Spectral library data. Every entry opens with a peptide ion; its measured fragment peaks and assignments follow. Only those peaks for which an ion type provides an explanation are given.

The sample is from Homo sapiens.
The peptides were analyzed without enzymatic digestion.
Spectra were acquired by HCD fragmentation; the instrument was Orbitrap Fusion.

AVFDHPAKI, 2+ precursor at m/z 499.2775
84.081 21 K-NH3 immonium
86.096 43 L/I immonium
110.071 41 H immonium
120.081 30 F immonium
132.102 10 y1
141.102 5 internal-PA-CO
143.118 100 a2
169.097 7 internal-PA
171.113 28 b2
200.139 9 internal-AK
225.098 4 internal-DH-CO
235.119 12 internal-HP
243.170 4 y2-NH3
253.093 9 internal-DH
260.197 16 y2
297.192 17 internal-PAK
331.234 4 y3
400.162 22 internal-FDH
414.224 18 y7++
428.287 31 y4
433.729 5 b8++
463.758 4 y8++
490.273 5 p-H2O++
542.272 7 a5
565.345 13 y5
570.267 10 b5
680.371 10 y6
738.356 4 b7
827.439 52 y7
866.450 7 b8
Est. probability: 0.99

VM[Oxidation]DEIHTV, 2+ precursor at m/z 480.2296
84.044 5 E-H2O immonium
86.096 25 L/I immonium
104.052 5 M immonium
110.071 100 H immonium
118.086 5 y1
183.112 12 b2-CH4SO
201.123 6 y2-H2O
219.134 16 y2
239.113 14 internal-HT
245.077 5 internal-DE
247.111 21 b2
251.150 8 internal-IH
263.069 10 internal-M[Oxidation]D
338.182 22 y3-H2O
356.193 24 y3
362.138 5 b3
392.112 10 internal-M[Oxidation]DE
398.695 7 y7-CH4SO++
421.689 11 b7++
427.182 5 b4-CH4SO
430.695 16 y7++
448.230 15 p-CH4SO++
451.266 9 y4-H2O
469.278 6 y4
471.223 40 p-H2O++
491.182 6 b4
495.220 10 internal-DEIH
540.269 8 b5-CH4SO
598.317 7 y5
677.328 4 b6-CH4SO
695.336 21 y6-H2O
713.346 47 y6
741.322 6 b6
778.371 5 b7-CH4SO
796.383 10 y7-CH4SO
842.375 5 b7
860.381 26 y7
Est. probability: 0.99

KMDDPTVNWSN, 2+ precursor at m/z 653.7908
133.061 68 y1
159.092 79 W immonium
181.097 11 internal-PT-H2O
199.107 12 internal-PT
202.082 10 y2-H2O
203.067 33 y2-NH3
213.087 13 internal-DP
220.093 52 y2
273.135 13 internal-NW-CO
274.120 10 internal-WS
301.130 27 internal-NW
375.170 14 b3
406.173 17 y3
490.197 57 b4
502.206 10 y4-H2O
520.216 51 y4
544.246 14 b9++
579.252 13 b10-NH3++
587.766 36 b10++
645.281 41 p-NH3++
670.288 12 b6-H2O
688.298 26 b6
787.367 100 b7
817.384 14 y7
884.380 14 b8-NH3
901.409 77 b8
1087.488 76 b9
1157.503 9 b10-NH3
1174.521 44 b10
Est. probability: 0.99

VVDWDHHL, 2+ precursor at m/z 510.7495
86.096 71 L/I immonium
88.039 4 D immonium
110.071 74 H immonium
132.102 15 y1
159.092 8 W immonium
171.149 100 a2
199.144 33 b2
225.098 4 internal-DH-CO
247.130 5 internal-HH-CO
251.150 10 y2-H2O
253.093 5 internal-DH
269.161 35 y2
274.118 5 internal-DW-CO
275.125 13 internal-HH
302.114 6 internal-DW
314.172 8 b3
406.220 25 y3
411.680 18 y6++
417.138 4 internal-DWD
439.173 6 internal-WDH
461.216 11 y7++
501.746 6 p-H2O++
521.245 6 y4
554.199 14 internal-DWDH
689.314 5 y5-H2O
707.325 22 y5
804.345 8 y6-H2O
822.351 92 y6
921.421 16 y7
Est. probability: 0.99

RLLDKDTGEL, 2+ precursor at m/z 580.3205
84.044 12 E-H2O immonium
84.081 24 K-NH3 immonium
86.096 22 L/I immonium
102.055 12 E immonium
112.087 6 R-NH3 immonium
132.102 15 y1
159.076 19 internal-TG
187.071 21 internal-GE
242.197 7 a2
243.134 27 y2-H2O
253.166 11 b2-NH3
270.193 14 b2
288.119 7 internal-TGE
300.155 5 y3-H2O
355.281 12 a3
362.211 13 b6-H2O++
371.217 15 b6++
383.277 28 b3
412.736 7 b7-H2O++
421.741 12 b7++
450.252 9 b8++
481.277 25 b4-NH3
498.304 100 b4
505.768 16 b9-H2O++
514.773 42 b9++
571.314 27 p-H2O++
626.399 19 b5
662.339 7 y6
724.400 7 b6-NH3
741.426 55 b6
824.465 5 b7-H2O
842.473 9 b7
871.498 5 a8
899.496 16 b8
1028.536 11 b9
Est. probability: 0.99